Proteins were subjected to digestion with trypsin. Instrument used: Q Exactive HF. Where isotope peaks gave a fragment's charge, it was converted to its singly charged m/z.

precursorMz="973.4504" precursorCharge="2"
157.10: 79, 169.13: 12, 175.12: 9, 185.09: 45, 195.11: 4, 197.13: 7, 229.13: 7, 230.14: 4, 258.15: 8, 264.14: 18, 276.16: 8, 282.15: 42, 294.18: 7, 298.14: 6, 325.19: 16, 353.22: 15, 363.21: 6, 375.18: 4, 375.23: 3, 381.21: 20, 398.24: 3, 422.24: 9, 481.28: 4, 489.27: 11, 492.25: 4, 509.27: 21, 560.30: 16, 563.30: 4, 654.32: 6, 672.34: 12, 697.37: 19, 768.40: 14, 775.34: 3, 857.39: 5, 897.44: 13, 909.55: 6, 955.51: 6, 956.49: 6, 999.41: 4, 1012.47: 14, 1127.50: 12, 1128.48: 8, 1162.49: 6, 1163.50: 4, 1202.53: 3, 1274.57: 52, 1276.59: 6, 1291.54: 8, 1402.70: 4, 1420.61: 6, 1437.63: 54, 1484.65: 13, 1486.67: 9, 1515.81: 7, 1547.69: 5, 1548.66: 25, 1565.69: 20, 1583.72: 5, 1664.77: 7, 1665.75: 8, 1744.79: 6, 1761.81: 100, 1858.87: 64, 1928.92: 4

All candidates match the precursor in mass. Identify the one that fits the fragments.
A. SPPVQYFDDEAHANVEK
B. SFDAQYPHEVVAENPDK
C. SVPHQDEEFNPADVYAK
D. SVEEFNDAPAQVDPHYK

A, sequence SPPVQYFDDEAHANVEK. b and y ions matched: 20 for A, 1 for B, 3 for C and 2 for D.

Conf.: confident
Identified fragments:
- y2, 276.16
- y3, 375.23
- y4, 489.27
- y5, 560.30
- y6, 697.37
- y7, 768.40
- y8, 897.44
- y9, 1012.47
- y10, 1127.50
- y11, 1274.57
- y12, 1437.63
- y13, 1565.69
- y14, 1664.77
- y15, 1761.81
- y16, 1858.87
- b2, 185.09
- b3, 282.15
- b4, 381.21
- b5, 509.27
- b6, 672.34
- y2-H2O, 258.15
- y12-NH3, 1420.61
- y13-H2O, 1547.69
- y13-NH3, 1548.66
- y15-NH3, 1744.79
- b3-H2O, 264.14
- b4-H2O, 363.21
- b5-NH3, 492.25
- b6-H2O, 654.32
- a2, 157.10
- a4, 353.22
- a5, 481.28
- PV-CO internal, 169.13
- PP internal, 195.11
- PV internal, 197.13
- PPV internal, 294.18
- PVQ internal, 325.19
- PPVQ internal, 422.24